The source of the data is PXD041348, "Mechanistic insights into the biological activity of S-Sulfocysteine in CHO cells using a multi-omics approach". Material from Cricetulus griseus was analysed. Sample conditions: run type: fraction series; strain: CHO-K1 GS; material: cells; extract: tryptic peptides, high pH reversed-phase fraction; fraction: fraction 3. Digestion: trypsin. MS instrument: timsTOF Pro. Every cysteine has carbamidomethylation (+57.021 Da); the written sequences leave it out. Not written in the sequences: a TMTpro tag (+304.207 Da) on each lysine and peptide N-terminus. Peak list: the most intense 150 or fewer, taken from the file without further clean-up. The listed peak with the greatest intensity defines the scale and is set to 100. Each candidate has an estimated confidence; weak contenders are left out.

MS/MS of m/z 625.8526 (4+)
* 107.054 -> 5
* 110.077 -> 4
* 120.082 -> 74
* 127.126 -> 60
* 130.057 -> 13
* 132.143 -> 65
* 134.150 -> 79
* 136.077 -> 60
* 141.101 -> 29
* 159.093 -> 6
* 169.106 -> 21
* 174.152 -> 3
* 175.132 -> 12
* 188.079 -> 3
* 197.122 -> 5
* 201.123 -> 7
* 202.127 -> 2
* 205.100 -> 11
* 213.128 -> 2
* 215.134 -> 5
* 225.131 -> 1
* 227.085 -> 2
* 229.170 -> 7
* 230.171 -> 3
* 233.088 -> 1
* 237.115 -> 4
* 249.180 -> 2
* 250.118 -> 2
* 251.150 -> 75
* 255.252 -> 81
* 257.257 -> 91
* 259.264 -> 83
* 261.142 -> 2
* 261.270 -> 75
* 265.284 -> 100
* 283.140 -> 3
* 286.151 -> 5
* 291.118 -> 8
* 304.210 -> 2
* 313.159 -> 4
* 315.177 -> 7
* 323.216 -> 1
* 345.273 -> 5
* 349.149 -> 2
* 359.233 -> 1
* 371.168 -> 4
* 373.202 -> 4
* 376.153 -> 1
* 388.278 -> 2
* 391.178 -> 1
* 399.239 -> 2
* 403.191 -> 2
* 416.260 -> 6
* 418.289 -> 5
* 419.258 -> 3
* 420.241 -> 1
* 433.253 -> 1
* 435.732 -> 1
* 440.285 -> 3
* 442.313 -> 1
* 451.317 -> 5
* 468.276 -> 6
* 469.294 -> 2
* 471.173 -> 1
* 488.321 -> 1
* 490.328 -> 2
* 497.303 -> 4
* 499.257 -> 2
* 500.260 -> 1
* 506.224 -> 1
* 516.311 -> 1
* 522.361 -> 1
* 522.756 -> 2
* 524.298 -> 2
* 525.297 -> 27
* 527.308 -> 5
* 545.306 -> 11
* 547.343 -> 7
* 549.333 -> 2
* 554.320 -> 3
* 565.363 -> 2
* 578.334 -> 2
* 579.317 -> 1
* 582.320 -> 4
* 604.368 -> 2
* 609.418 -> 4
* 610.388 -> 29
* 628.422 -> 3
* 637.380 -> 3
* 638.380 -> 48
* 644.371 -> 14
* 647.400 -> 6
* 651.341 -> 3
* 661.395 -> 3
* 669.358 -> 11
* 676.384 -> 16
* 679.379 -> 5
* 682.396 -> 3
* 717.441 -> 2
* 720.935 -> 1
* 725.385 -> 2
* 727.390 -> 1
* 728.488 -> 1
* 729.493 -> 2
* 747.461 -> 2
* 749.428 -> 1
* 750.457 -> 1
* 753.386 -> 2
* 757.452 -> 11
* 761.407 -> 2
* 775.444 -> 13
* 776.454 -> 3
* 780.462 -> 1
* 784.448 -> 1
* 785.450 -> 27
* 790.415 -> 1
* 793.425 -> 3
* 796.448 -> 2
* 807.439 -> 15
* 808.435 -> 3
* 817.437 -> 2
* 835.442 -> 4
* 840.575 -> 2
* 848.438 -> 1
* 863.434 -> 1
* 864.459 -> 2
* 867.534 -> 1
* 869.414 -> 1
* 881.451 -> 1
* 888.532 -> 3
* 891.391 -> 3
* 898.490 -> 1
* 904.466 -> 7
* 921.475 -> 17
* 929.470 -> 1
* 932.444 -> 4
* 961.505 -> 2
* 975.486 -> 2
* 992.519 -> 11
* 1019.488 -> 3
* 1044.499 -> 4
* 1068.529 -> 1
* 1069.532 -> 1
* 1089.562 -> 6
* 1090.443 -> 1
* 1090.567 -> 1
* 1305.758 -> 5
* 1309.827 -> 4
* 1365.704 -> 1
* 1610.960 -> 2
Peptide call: NYSPYDMLESIKK [0.90]
Formula: C95[13C]21H185N19[15N]6O32S
Precursor mass error: -2.1 ppm
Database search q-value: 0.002
Source protein: Annexin (Anxa2, A0A8C2QG32)
Residues: 234-246
Protein's organism: Cricetulus griseus
Observed mass: 2499.381 Da
Peak labels:
ion	m/z
reporter ion	127.126
reporter ion	132.143
reporter ion	134.150
Y immonium	136.077
b1	419.258
y2^2+	442.313
y1	451.317
a2	554.320
b2	582.320
b3-H2O	651.341
b3	669.358
b5	929.470
b6	1044.499
Likely co-fragmented peptide: YGLFPANYVELRQ (3+, m/z 625.34): y3 416.260, b2 525.297, y4 545.306, b3 638.380, y5 644.371, b4 785.450, y6 807.439, y7 921.475, y8 992.519